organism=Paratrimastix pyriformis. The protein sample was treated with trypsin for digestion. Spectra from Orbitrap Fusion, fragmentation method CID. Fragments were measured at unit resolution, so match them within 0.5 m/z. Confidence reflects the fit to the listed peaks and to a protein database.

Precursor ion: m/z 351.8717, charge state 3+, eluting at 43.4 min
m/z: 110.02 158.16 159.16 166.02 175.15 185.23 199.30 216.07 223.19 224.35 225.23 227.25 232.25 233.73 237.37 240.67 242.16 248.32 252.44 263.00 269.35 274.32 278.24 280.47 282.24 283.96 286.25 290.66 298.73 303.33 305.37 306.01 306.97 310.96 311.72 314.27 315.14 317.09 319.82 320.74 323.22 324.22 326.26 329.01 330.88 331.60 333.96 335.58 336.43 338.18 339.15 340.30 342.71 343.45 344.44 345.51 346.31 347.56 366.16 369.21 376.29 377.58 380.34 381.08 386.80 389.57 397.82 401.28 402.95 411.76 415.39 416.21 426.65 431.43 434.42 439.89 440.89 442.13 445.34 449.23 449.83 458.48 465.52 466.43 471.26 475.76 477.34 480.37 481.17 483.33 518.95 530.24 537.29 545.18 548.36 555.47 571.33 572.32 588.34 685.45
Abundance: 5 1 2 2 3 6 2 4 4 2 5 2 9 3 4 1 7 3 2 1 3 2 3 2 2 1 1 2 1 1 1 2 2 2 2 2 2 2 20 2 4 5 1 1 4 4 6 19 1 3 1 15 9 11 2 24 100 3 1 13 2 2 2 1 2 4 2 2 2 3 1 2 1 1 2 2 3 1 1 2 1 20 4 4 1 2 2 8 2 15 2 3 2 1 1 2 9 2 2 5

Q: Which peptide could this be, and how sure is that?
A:
1) (tmt)-DLLNHGR: 98%

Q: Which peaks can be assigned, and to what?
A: H immonium (110.02); y1 (175.15); y2 (232.25); y4^2+ (242.16); b4^2+ (343.45); b1 (345.51); p-H2O^3+ (346.31); y3 (369.21); b2 (458.48); y4 (483.33); b3 (571.33); b3 isotope (572.32); b4 (685.45)

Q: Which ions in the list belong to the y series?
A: y1, y2, y3 and y4.

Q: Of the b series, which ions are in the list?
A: b1, b2, b3 and b4.

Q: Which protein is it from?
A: Uncharacterized protein (PAPYR_10099, A0ABQ8UAV6), residues 398 to 404.